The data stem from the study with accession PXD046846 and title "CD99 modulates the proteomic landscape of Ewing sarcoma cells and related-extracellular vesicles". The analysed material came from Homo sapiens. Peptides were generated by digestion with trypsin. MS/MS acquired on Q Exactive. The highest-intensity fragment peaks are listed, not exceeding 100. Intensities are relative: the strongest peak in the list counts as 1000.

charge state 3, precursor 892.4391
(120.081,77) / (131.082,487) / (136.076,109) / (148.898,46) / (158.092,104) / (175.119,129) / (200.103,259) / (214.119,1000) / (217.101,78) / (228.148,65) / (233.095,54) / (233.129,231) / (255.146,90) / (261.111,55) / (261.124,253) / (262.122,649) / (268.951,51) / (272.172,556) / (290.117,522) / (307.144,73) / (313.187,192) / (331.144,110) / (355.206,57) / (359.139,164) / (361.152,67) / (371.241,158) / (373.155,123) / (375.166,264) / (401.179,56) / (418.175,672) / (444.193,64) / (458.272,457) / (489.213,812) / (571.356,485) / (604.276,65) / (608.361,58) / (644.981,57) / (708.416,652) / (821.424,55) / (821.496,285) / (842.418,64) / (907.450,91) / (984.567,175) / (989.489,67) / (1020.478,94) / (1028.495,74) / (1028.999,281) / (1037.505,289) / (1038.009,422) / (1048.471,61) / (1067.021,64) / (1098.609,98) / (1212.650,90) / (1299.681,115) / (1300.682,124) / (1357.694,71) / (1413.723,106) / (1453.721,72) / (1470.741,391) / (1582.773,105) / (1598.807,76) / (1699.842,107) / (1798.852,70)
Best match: (+57.02)-TMQALPYNTQGNSNNYLHLSVPR (moderate, 70%); alternatively another sequence or form (very weak, 30%)
Ion assignments: 175.119 is y(1) +R, 272.172 is y(2) +P, 371.241 is y(3) +V, 458.272 is y(4) +S, 571.356 is y(5) +L, 708.416 is y(6) +H, 821.496 is y(7) +L, 984.567 is y(8) +Y, 1098.609 is y(9) +N, 1212.650 is y(10) +N, 1299.681 is y(11) +S, 1413.723 is y(12) +N, 1470.741 is y(13) +G, 1598.807 is y(14) +Q, 1699.842 is y(15) +T, 907.450 is y(16)^2 +N, 1037.505 is y(18)^2 +PY, 290.117 is b(2) +(+57.02)-TM, 418.175 is b(3) +Q, 489.213 is b(4) +A, 158.092 is y(1)-NH3, 255.146 is y(2)-NH3, 1453.721 is y(13)-NH3, 1028.495 is y(18)-H2O^2, 1028.999 is y(18)-NH3^2, 131.082 is a(1), 262.122 is a(2), 200.103 is internal QA, 233.129 is internal PY-CO, 261.124 is internal PY, 313.187 is internal QAL, 331.144 is internal MQA, 375.166 is internal PYN, 401.179 is internal NTQG, 604.276 is internal PYNTQ, 136.076 is immonium Y, 1038.009 is y(18)^2 iso1, 1300.682 is y(11) iso1